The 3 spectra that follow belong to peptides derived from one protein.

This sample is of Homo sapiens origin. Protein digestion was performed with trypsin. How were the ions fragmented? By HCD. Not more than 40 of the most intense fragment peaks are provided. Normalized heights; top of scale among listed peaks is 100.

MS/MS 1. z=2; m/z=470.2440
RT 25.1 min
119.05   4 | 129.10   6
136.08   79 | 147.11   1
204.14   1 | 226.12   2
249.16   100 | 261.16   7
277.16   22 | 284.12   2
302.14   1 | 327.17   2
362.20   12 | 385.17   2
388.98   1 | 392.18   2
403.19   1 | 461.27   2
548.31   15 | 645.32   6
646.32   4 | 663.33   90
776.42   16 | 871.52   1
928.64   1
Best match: YLDSVTNK
Match confidence: firm
Other candidates: -
Fragment assignments:
119.05   4 ? | 129.10   6 y(1)-18
136.08   79 imm(Y) | 147.11   1 y(1)
204.14   1 ? | 226.12   2 ?
249.16   100 a(2) | 261.16   7 y(2)
277.16   22 b(2) | 284.12   2 int DSV-18
302.14   1 int DSV | 327.17   2 ?
362.20   12 y(3) | 385.17   2 ?
388.98   1 ? | 392.18   2 b(3)
403.19   1 int DSVT | 461.27   2 y(4)
548.31   15 y(5) | 645.32   6 y(6)-18
646.32   4 ? | 663.33   90 y(6)
776.42   16 y(7) | 871.52   1 ?
928.64   1 ?

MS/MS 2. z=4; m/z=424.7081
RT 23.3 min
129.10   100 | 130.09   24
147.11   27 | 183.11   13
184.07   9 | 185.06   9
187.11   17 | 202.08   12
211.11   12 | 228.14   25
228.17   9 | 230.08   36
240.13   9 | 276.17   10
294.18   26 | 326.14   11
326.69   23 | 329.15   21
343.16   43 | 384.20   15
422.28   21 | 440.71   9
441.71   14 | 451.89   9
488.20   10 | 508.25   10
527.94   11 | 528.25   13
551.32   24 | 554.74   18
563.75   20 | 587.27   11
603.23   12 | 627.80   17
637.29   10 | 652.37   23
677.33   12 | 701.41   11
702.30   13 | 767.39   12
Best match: INDVKEDDDTEKFK
Match confidence: firm
Other candidates: -
Fragment assignments:
129.10   100 y(1)-18 | 130.09   24 y(1)-17
147.11   27 y(1) | 183.11   13 ?
184.07   9 ? | 185.06   9 ?
187.11   17 ? | 202.08   12 int ND-28
211.11   12 b(2)-17 | 228.14   25 b(2)
228.17   9 int VK | 230.08   36 int ND
240.13   9 ? | 276.17   10 y(2)-18
294.18   26 y(2) | 326.14   11 b(3)-17
326.69   23 y(5)^2+ | 329.15   21 int NDV
343.16   43 b(3) | 384.20   15 y(6)^2+
422.28   21 y(3) | 440.71   9 ?
441.71   14 y(7)^2+ | 451.89   9 y(11)^3+
488.20   10 int KEDD | 508.25   10 ?
527.94   11 ? | 528.25   13 ?
551.32   24 y(4) | 554.74   18 y(9)-18^2+
563.75   20 y(9)^2+ | 587.27   11 ?
603.23   12 ? | 627.80   17 y(10)^2+
637.29   10 ? | 652.37   23 y(5)
677.33   12 y(11)^2+ | 701.41   11 ?
702.30   13 ? | 767.39   12 y(6)

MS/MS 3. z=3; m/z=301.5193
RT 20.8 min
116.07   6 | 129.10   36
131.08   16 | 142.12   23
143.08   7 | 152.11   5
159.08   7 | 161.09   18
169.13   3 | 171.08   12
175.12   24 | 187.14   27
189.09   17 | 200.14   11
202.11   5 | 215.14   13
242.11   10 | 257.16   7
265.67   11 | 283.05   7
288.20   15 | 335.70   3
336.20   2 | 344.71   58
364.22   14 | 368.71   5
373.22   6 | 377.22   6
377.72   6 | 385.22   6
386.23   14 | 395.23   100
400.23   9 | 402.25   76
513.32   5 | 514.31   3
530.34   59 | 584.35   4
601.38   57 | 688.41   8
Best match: ITSAKNIR
Match confidence: firm
Other candidates: -
Fragment assignments:
116.07   6 ? | 129.10   36 ?
131.08   16 int SA-28 | 142.12   23 ?
143.08   7 ? | 152.11   5 ?
159.08   7 int SA | 161.09   18 int TS-28
169.13   3 ? | 171.08   12 int TS-18
175.12   24 y(1) | 187.14   27 a(2)
189.09   17 int TS | 200.14   11 int AK
202.11   5 ? | 215.14   13 b(2)
242.11   10 ? | 257.16   7 y(4)-17^2+
265.67   11 y(4)^2+ | 283.05   7 ?
288.20   15 y(2) | 335.70   3 y(6)-18^2+
336.20   2 y(6)-17^2+ | 344.71   58 y(6)^2+
364.22   14 ? | 368.71   5 ?
373.22   6 ? | 377.22   6 ?
377.72   6 ? | 385.22   6 y(3)-17
386.23   14 y(7)-18^2+ | 395.23   100 y(7)^2+
400.23   9 ? | 402.25   76 y(3)
513.32   5 y(4)-17 | 514.31   3 ?
530.34   59 y(4) | 584.35   4 y(5)-17
601.38   57 y(5) | 688.41   8 y(6)

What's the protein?
TBC1 domain family member 9 (TBC1D9, Q6ZT07).

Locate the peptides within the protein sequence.
INDVKEDDDTEKFK (129-142), YLDSVTNK (737-744), ITSAKNIR (1240-1247).

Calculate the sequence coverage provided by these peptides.
30 of 1266 residues (2%).